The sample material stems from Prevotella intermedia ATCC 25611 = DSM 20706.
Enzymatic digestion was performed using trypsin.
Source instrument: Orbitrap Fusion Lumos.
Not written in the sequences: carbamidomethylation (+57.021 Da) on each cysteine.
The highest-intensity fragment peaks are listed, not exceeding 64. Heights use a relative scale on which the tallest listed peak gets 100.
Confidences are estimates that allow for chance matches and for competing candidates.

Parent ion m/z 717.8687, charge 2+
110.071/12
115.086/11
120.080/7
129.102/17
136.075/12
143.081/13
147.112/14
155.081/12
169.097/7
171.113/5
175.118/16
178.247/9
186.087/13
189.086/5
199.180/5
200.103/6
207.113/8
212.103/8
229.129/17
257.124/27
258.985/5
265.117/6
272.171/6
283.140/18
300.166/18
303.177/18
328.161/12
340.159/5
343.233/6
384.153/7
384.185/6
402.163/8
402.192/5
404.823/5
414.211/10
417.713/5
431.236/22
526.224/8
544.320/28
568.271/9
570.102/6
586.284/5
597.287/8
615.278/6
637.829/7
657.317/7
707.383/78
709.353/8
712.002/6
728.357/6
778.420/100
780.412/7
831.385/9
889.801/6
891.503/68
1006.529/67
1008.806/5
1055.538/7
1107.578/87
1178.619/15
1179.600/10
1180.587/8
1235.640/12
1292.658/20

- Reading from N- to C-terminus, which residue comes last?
  Arginine, i.e. R.

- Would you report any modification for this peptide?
  No, there is none to report.

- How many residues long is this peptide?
  A total of 15 residues.

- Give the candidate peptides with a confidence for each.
  AAGGATDLAYIQGAR (very strong)

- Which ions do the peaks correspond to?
  a2: 115.086
immonium Y: 136.075
b2: 143.081
y1: 175.118
QG internal: 186.087
b3: 200.103
y2-NH3: 229.129
b4: 257.124
a5: 300.166
y3: 303.177
b5: 328.161
y4-NH3: 414.211
y4: 431.236
b7-H2O: 526.224
y5: 544.320
y13-H2O²⁺: 637.829
b8: 657.317
y6: 707.383
precursor-NH3²⁺: 709.353
b9: 728.357
y7: 778.420
y8: 891.503
y9: 1006.529
y10: 1107.578
y11: 1178.619
y12: 1235.640
y13: 1292.658